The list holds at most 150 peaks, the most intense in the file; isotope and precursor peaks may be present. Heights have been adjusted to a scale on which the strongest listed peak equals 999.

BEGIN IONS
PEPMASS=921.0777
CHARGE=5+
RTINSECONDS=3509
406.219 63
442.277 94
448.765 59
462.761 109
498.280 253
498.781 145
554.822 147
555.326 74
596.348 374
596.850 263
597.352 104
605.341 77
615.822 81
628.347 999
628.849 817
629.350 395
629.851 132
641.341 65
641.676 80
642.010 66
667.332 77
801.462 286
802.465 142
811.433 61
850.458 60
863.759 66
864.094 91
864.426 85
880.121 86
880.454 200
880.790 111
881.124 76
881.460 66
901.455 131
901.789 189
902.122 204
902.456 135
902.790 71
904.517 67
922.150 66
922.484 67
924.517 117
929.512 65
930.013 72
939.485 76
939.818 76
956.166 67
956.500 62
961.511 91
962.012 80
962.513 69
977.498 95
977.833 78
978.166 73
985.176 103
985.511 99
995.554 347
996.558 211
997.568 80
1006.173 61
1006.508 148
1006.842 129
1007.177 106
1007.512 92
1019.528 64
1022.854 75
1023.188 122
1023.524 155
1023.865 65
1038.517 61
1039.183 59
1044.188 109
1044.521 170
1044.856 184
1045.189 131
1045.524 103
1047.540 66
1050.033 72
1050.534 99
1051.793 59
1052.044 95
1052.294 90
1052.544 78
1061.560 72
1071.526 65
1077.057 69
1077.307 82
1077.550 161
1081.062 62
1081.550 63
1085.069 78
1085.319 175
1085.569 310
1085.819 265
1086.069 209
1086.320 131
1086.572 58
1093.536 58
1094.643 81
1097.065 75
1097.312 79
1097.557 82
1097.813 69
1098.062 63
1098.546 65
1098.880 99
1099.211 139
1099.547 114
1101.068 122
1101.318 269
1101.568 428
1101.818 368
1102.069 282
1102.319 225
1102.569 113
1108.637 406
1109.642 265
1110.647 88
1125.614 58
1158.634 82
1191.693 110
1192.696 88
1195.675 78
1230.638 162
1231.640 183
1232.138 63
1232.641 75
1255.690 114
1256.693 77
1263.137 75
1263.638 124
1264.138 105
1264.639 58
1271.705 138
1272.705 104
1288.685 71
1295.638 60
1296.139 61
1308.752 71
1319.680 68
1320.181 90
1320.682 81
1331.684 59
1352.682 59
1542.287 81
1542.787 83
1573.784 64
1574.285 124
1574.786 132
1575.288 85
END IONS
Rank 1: TVPTLVDRELALYNSNIIM[Oxidation]EYLDERFPHPPLM[Oxidation]PVYPVAR (confidence 90%)
Modifications: oxidation on M19 and oxidation on M32; Formula: C210H326N52O60S2; Calculated mass: 4600.3498 Da; Mass error: +0.5 ppm; Matched intensity: 39%; Cleavages seen: 12 of 38
Identified fragments: 442.277 y4, 596.348 y11-CH4SO(2+), 596.850 y11-CH4SO(2+) 13C, 597.352 y11-CH4SO(2+) 13C2, 605.341 y5, 628.347 y11(2+), 628.849 y11(2+) 13C, 629.350 y11(2+) 13C2, 629.851 y11(2+) 13C3, 641.341 y16(3+), 641.676 y16(3+) 13C, 642.010 y16(3+) 13C2, 801.462 y7, 802.465 y7 13C, 863.759 y21(3+), 864.094 y21(3+) 13C, 864.426 y21(3+) 13C2, 901.455 y22(3+), 901.789 y22(3+) 13C, 902.122 y22(3+) 13C2, 902.456 y22(3+) 13C3, 929.512 y16-CH4SO(2+), 930.013 y16-CH4SO(2+) 13C, 961.511 y16(2+), 962.012 y16(2+) 13C, 962.513 y16(2+) 13C2, 1006.173 y25(3+), 1006.508 y25(3+) 13C, 1006.842 y25(3+) 13C2, 1007.177 y25(3+) 13C3, 1044.188 y26(3+), 1044.521 y26(3+) 13C, 1044.856 y26(3+) 13C2, 1045.189 y26(3+) 13C3, 1094.643 y10-CH4SO, 1098.546 y27(3+), 1098.880 y27(3+) 13C, 1099.211 y27(3+) 13C2, 1099.547 y27(3+) 13C3, 1158.634 y10, 1191.693 y11-CH4SO, 1192.696 y11-CH4SO 13C, 1195.675 b11, 1255.690 y11, 1256.693 y11 13C, 1308.752 b12, 1331.684 b23-H2O(2+)

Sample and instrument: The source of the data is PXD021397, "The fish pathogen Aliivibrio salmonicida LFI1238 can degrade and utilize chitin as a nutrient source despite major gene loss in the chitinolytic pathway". Source species: Aliivibrio salmonicida LFI1238. Recorded for this sample: strain: LFI1238; medium: minimal medium with 1% beta-chitin as sole carbon source; time: mid-exponential phase. Digestion: trypsin. The instrument was Q Exactive, and the fragmentation method was HCD.